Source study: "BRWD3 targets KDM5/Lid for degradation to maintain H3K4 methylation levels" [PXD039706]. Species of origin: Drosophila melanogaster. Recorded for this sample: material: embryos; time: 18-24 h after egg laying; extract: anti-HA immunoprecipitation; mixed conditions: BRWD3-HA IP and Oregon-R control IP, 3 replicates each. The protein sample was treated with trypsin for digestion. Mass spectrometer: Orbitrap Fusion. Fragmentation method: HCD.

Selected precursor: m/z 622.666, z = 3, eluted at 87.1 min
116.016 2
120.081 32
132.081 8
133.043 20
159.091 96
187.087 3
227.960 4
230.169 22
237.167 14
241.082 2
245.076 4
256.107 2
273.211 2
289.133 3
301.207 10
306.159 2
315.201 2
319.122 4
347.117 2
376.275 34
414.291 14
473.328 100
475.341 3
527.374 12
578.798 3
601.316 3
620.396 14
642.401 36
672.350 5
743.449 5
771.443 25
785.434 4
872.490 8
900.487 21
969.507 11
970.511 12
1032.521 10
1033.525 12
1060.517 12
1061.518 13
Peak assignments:
- 120.08: imm F
- 133.04: imm C(cam)
- 159.09: imm W
- 230.17: tag ion
- 237.17: y2++
- 245.08: internal-DE
- 273.21: a1
- 301.21: b1
- 319.12: internal-C(+57.02)W-CO
- 347.12: internal-C(+57.02)W
- 376.28: y1
- 414.29: b2
- 473.33: y2
- 527.37: b3
- 620.40: y3
- 642.40: b4
- 743.45: a5
- 771.44: b5
- 872.49: a6
- 900.49: b6
- 1032.52: a7
- 1033.53: a7 13C
- 1060.52: b7
- 1061.52: b7 13C
Suggested sequence: (+229.16)-ALLDEEC(+57.02)WFPK(+229.16)
Estimated confidence: 99%
Not ruled out: nothing close
Elemental formula: C81[13C]8H134N16[15N]2O23S
Backbone bonds with an ion: 10 of 10
Precursor neutral mass: 1864.976 Da
Residues the ladder does not order: none